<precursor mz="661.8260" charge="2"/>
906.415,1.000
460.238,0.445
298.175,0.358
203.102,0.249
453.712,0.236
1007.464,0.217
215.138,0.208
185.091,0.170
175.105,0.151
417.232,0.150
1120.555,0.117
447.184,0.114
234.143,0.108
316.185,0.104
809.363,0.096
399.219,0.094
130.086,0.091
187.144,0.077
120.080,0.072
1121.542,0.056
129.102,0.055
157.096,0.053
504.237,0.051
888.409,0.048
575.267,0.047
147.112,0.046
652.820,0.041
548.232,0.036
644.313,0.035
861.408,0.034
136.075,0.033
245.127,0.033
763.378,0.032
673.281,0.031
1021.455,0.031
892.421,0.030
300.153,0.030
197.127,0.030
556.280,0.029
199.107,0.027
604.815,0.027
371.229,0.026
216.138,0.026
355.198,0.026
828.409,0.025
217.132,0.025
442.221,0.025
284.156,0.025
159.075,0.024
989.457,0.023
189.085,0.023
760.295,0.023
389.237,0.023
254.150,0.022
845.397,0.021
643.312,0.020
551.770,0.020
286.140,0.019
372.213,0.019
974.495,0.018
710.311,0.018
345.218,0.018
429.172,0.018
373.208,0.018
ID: TTLTPFSDPESK (very strong)
PTMs: none
Mass error: -2.1 ppm
Backbone bonds with an ion: 8 of 11
Protein match: Serine/threonine-protein kinase spk-1 (spk-1, Q03563)
Position in protein: 690-701
Measured neutral mass: 1321.637 Da
Fragment assignments:
imm(F): 120.080
y(1)-H2O: 129.102
y(1)-NH3: 130.086
y(1): 147.112
a(2): 175.105
b(2)-H2O: 185.091
int(TL-CO): 187.144
int(TL-H2O): 197.127
int(TP): 199.107
b(2): 203.102
int(TL): 215.138
int(PF-CO): 217.132
y(2): 234.143
int(PF): 245.127
b(3)-H2O: 298.175
b(3): 316.185
a(4): 389.237
b(4)-H2O: 399.219
b(4): 417.232
int(PFSD): 447.184
y(8) 2+: 453.712
y(4): 460.238
y(9) 2+: 504.237
y(10)-H2O 2+: 551.770
y(5): 575.267
precursor-H2O 2+: 652.820
int(PFSDPE): 673.281
y(7): 809.363
b(8)-H2O: 845.397
y(8)-H2O: 888.409
y(8): 906.415
y(9)-H2O: 989.457
y(9): 1007.464
y(10): 1120.555

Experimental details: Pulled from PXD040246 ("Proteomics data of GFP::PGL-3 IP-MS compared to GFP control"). Organism: Caenorhabditis elegans. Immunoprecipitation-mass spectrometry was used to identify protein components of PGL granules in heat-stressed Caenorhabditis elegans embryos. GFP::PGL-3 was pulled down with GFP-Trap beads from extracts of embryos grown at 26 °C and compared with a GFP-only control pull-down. Sample conditions: material: embryos; treatment: heat stress (26 °C); extract: GFP-Trap immunoprecipitation. Digested with trypsin. The instrument was Orbitrap Exploris 480, and the fragmentation method was HCD.